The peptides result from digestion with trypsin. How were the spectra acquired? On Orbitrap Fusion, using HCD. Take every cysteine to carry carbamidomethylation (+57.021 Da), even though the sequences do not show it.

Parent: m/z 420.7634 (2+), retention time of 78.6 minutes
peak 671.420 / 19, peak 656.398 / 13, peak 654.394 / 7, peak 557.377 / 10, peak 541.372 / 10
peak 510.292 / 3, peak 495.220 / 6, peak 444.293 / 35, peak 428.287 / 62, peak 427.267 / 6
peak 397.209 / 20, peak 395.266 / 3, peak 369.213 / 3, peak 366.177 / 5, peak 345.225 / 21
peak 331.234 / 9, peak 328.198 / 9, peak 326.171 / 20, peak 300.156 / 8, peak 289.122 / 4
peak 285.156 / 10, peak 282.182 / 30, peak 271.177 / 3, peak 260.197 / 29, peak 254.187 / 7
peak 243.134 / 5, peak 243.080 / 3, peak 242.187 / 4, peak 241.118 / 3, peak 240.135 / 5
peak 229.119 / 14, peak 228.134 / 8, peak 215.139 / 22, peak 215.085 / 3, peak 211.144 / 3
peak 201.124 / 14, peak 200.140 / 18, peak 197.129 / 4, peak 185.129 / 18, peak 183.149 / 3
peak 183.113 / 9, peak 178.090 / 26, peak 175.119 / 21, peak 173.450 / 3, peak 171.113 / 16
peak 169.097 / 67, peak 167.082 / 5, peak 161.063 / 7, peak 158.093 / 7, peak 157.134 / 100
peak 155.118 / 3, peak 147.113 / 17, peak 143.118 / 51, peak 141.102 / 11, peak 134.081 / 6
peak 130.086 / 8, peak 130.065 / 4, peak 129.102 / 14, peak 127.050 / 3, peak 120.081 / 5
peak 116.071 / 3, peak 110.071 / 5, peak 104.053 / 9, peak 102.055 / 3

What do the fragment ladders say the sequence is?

Charge 2+ and m/z 420.7634 put the neutral mass of the precursor at 839.512 Da.

y series, C-terminal end first, starting from the mass of water plus a proton (19.018):
y1 147.113: +128.095 = K
y2 260.197: +113.084 = L/I
y3 331.234: +71.037 = A
y4 428.287: +97.053 = P
y5 541.372: +113.085 = L/I
y6 656.398: +115.026 = D
Remainder from the last y ion to MH+: 184.12 = a gap, perhaps A + L/I

Beginning at a proton (1.007), read the b ions from the N-terminus:
b2 185.129: +184.122 = a gap, perhaps A + L/I
b3 300.156: +115.027 = D
b5 510.292: +210.136 = a gap, perhaps L/I + P
The gap from the last b ion to the whole peptide (MH+, less water) is 312.22, which corresponds to a mass that would fit R + R

That gives <gap 184.122>DLPALK; these steps do not settle the rest. Any L could be I.

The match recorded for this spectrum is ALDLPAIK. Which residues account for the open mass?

184.122: AL, 184.121 by calculation
Peptide mass: 839.512 Da (calculated).

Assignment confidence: 99%
Interpreted peaks:
* 129.102 = y1-H2O
* 130.086 = y1-NH3
* 147.113 = y1
* 157.134 = a2
* 185.129 = b2
* 242.187 = y2-H2O
* 260.197 = y2
* 282.182 = int. LPA
* 300.156 = b3
* 326.171 = int. DLP
* 331.234 = y3
* 395.266 = int. LPAI
* 397.209 = int. DLPA
* 428.287 = y4
* 510.292 = b5
* 541.372 = y5
* 656.398 = y6
Further peaks fit a co-eluting peptide: GLNIVGLR, charge 2, m/z 421.27; its peaks: b2 171.113, y1 175.119, b3 285.156, y3 345.225, y4 444.293, y5 557.377, y6 671.420